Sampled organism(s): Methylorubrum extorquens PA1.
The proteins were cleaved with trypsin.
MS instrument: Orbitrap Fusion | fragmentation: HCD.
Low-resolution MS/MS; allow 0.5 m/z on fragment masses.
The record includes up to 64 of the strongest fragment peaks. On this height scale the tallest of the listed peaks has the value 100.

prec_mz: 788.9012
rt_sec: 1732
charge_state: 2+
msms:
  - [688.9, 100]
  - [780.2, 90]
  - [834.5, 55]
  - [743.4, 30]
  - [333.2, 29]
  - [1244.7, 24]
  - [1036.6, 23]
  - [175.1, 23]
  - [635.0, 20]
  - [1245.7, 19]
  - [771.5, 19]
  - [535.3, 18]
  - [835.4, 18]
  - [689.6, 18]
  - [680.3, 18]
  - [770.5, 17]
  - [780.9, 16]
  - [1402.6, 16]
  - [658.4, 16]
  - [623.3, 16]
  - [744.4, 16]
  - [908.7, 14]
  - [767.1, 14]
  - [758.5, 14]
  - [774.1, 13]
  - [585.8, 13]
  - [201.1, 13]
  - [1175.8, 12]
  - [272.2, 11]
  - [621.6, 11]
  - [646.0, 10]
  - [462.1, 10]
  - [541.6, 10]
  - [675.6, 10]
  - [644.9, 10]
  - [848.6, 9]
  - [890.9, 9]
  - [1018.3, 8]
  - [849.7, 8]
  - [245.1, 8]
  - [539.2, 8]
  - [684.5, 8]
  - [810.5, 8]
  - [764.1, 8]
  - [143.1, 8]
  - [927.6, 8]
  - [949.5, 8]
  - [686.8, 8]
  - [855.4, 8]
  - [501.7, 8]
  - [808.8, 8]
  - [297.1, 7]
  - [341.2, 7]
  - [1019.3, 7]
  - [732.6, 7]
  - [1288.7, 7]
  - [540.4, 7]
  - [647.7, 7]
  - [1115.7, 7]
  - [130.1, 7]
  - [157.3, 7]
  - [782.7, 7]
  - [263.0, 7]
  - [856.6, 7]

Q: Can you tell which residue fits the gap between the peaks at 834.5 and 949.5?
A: A difference of 115.0 is observed; it matches aspartate (D), residue mass 115.0.

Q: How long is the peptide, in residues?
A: 15 residues in total.

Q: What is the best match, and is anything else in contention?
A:
* AEALRSDATSIEASR (0.99)

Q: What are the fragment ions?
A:
157.3 → y1-H2O
175.1 → y1
201.1 → b2
245.1 → y2-NH3
272.2 → b3
333.2 → y3
462.1 → y4
658.4 → b13++
688.9 → y13++
743.4 → b7
744.4 → b7 iso1
780.2 → precursor-H2O++
834.5 → y8
835.4 → y8 iso1
949.5 → y9
1036.6 → y10
1115.7 → b11
1244.7 → b12
1245.7 → b12 iso1
1288.7 → y12-NH3
1402.6 → b14

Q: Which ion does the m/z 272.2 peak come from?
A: The peak at m/z 272.2 is the ion b3, which here means the first 3 residues (AEA), charge 1+.

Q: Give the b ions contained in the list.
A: b2, b3, b7, b11, b12, b13 and b14.